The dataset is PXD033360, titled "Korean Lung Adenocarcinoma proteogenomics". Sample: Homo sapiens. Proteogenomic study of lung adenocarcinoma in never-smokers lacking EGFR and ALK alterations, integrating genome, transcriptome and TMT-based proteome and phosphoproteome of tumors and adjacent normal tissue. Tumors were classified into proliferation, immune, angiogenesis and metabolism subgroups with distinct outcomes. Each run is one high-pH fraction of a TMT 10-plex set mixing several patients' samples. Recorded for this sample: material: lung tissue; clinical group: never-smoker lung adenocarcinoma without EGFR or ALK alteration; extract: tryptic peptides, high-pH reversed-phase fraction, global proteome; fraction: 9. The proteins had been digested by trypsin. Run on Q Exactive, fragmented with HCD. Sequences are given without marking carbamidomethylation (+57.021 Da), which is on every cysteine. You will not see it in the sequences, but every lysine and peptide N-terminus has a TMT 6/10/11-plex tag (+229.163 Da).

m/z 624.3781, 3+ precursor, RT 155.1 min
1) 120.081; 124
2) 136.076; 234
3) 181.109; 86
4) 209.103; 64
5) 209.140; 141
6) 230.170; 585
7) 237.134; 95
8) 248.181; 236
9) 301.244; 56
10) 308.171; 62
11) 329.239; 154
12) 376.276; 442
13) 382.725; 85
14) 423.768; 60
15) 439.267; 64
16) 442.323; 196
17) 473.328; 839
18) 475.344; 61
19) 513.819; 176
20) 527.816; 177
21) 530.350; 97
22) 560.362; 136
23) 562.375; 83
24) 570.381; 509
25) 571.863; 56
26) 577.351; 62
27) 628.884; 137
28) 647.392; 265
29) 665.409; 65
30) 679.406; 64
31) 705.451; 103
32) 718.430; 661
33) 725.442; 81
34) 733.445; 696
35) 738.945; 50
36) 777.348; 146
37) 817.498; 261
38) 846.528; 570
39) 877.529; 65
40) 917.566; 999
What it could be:
  VIQYLAHVASSPK (confidence 99%)
Molecular formula: C81[13C]8H145N19[15N]2O22 | Monoisotopic mass: 1870.1082 Da | Mass error: +2.3 ppm | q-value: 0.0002 | From protein: Myosin-14 (MYH14, Q7Z406) | Order not fixed by the main ion series: none
Peak labels: 136.076 -> Y immonium, 181.109 -> internal-AH-CO, 209.103 -> internal-AH, 209.140 -> internal-HV-CO, 230.170 -> tag ion, 237.134 -> internal-HV, 301.244 -> a1, 308.171 -> internal-AHV, 329.239 -> b1, 376.276 -> y1, 442.323 -> b2, 473.328 -> y2, 527.816 -> b7++, 560.362 -> y3, 570.381 -> b3, 577.351 -> b8++, 647.392 -> y4, 705.451 -> a4, 718.430 -> y5, 733.445 -> b4, 817.498 -> y6, 846.528 -> b5, 917.566 -> b6